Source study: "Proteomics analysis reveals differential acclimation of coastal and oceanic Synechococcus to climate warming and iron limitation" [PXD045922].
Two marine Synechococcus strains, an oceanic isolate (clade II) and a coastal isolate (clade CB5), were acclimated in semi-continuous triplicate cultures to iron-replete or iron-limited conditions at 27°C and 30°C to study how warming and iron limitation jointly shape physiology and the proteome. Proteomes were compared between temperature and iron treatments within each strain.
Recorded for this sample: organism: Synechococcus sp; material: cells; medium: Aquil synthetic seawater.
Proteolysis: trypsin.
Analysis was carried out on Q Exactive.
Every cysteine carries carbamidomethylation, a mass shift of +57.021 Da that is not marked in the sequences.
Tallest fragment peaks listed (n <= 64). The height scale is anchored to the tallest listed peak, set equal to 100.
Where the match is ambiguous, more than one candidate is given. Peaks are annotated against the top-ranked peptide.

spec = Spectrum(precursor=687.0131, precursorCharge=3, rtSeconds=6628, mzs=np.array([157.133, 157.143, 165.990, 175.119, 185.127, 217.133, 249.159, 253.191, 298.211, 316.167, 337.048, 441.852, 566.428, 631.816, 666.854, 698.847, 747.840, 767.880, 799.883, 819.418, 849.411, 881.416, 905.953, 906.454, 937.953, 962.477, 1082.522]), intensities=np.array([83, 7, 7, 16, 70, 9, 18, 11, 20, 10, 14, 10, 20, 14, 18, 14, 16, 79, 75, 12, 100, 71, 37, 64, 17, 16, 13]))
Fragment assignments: y1 = 175.12, y12^2+ = 698.85, y14^2+ = 799.88, y15^2+ = 881.42, y16^2+ = 937.95, b2 = 185.13, b3 = 298.21, y12-CH4SO^2+ = 666.85, y13-NH3^2+ = 747.84, y14-CH4SO^2+ = 767.88, y15-CH4SO^2+ = 849.41, y16-CH4SO^2+ = 905.95, a2 = 157.13, y16-CH4SO^2+ 13C = 906.45
ID: ALLYSDITR[Methyl]PGGNM[Oxidation]YTTR
ID confidence: very weak, 25%
Competing matches: ALLYSDITR[Methyl]P[Oxidation]GGNMYTTR (very weak, 10%)
These differ only in where the modification sits.
Precursor neutral mass: 2058.017 Da